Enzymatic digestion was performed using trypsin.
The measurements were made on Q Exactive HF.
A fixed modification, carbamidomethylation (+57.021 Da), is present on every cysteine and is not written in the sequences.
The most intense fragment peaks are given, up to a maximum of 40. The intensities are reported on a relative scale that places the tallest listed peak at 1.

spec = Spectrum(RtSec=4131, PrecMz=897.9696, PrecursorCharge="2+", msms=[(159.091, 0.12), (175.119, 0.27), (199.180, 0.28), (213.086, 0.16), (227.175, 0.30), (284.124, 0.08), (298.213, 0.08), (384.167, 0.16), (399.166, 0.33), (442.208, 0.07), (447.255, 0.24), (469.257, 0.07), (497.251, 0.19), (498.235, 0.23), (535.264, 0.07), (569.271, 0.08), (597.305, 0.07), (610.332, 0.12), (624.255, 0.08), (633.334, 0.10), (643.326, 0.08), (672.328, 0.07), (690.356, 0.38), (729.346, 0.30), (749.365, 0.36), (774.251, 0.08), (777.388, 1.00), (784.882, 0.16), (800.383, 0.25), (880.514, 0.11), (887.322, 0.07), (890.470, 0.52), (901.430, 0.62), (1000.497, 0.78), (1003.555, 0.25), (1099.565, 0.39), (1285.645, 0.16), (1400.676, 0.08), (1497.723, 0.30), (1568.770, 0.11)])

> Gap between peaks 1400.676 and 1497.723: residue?
Gap of 97.047 observed, consistent with residue mass 97.053 for proline (P).

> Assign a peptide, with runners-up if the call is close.
LIAPDWVVTAGHCISR, almost certain

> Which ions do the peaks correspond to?
175.119 y1+; 535.264 y4+; 672.328 y5+; 729.346 y6+; 800.383 y7+; 901.430 y8+; 1000.497 y9+; 1099.565 y10+; 1285.645 y11+; 643.326 y11++; 1400.676 y12+; 1497.723 y13+; 749.365 y13++; 1568.770 y14+; 784.882 y14++; 227.175 b2+; 298.213 b3+; 199.180 a2+; 213.086 PD internal; 284.124 APD internal; 399.166 PDW internal; 498.235 PDWV internal; 597.305 PDWVV internal; 159.091 Imm-W

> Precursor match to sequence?
A theoretical m/z of 897.9696 puts the error at 0.0 ppm.

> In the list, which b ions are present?
b2 and b3.

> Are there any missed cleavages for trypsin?
None.